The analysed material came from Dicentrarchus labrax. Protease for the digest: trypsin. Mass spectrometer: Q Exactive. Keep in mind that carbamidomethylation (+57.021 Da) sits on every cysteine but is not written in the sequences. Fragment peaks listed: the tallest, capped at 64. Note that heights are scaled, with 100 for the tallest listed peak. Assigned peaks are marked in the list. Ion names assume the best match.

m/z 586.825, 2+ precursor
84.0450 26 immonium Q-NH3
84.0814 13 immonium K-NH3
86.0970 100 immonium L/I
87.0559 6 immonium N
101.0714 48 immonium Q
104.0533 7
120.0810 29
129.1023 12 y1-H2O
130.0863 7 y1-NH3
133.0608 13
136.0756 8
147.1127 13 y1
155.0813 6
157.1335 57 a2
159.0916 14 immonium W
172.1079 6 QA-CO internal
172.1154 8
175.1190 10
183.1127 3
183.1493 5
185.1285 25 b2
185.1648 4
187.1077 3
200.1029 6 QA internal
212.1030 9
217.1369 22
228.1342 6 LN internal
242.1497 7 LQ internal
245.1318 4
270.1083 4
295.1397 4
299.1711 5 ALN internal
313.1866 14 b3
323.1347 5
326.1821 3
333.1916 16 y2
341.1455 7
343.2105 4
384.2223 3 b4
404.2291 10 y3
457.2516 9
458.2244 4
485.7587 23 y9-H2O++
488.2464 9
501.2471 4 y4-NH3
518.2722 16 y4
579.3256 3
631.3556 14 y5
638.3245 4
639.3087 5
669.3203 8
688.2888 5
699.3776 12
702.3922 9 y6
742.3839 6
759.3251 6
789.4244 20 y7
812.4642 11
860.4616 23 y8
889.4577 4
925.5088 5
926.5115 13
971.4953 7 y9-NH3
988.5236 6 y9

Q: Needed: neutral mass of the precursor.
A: Mass (neutral) 1171.635 Da, computed as (m/z − 1.00728) × 2.

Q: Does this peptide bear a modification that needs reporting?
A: No, none to report.

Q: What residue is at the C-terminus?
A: It is lysine (K).

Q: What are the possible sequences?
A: ALQASALNAWK
How sure: almost certain